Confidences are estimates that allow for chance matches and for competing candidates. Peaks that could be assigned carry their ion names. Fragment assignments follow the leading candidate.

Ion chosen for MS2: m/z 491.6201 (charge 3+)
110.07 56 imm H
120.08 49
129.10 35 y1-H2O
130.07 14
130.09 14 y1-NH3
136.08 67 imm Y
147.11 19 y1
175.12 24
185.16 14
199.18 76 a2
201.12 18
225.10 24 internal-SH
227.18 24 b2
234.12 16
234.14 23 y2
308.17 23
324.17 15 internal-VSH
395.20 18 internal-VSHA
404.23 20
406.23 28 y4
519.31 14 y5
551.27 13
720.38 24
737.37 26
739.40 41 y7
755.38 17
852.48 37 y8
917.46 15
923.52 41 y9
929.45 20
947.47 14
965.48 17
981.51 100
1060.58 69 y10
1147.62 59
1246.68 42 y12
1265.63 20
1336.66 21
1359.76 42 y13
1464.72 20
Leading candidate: ILVSHALGYITASK
Confidence: near certain, 99%
Elemental formula: C68H113N17O19
Calculated monoisotopic mass: 1471.8399 Da
Bonds covered: 10 of 13
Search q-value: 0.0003
From protein: AAA+ ATPase domain-containing protein (NEMVEDRAFT_v1g87696, A7RNA9)

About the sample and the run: Taxon: Nematostella vectensis. Proteins were cut into peptides with trypsin. Measured on Q Exactive. Processing: isotope clusters collapsed and converted to charge 1; other peaks left as measured.